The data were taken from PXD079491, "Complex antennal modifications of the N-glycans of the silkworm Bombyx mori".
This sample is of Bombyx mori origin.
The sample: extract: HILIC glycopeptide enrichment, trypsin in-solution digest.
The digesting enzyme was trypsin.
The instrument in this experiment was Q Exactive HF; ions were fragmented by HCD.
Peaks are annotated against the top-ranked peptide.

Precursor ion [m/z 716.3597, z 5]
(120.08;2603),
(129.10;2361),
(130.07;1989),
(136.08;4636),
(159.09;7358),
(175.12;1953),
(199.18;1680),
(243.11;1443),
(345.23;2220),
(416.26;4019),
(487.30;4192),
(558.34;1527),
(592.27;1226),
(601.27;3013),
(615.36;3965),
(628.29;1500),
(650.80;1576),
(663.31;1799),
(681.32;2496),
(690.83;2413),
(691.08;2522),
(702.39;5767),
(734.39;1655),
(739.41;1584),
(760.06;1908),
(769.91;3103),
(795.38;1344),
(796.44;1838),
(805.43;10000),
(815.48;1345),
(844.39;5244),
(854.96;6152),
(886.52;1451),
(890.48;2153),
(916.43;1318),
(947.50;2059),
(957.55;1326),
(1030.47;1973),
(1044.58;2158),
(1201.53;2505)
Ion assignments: 175.12 is y1 +R | 345.23 is y3 +AV | 416.26 is y4 +A | 487.30 is y5 +A | 558.34 is y6 +A | 615.36 is y7 +G | 702.39 is y8 +S | 815.48 is y9 +I | 886.52 is y10 +A | 957.55 is y11 +A | 1044.58 is y12 +S | 734.39 is y16++ | 769.91 is y17++ +A | 805.43 is y18++ +A | 854.96 is y19++ +V | 890.48 is y20++ +A | 947.50 is y21++ +N | 760.06 is y25+++ | 844.39 is b7 | 1030.47 is b8 +W | 1201.53 is b10 +NG | 601.27 is b10++ | 650.80 is b11++ +V | 663.31 is b6-H2O | 243.11 is internal NQ | 136.08 is Imm-Y | 159.09 is Imm-W
Call: EIHETAYWNGVAANQNAVAAAQSHSAAISGAAAAVR
Match confidence: 99%
PTMs: none | Calculated mass: 3576.7458 Da | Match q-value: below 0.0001 | Protein: Putative cuticle protein (BmorCPH4, C0H6G0) | Residues: 78-113 | Organism: Bombyx mori | Order not fixed by the main ion series: E1-Y7, N9-G10, A12-Q15, A21-H24, A34-V35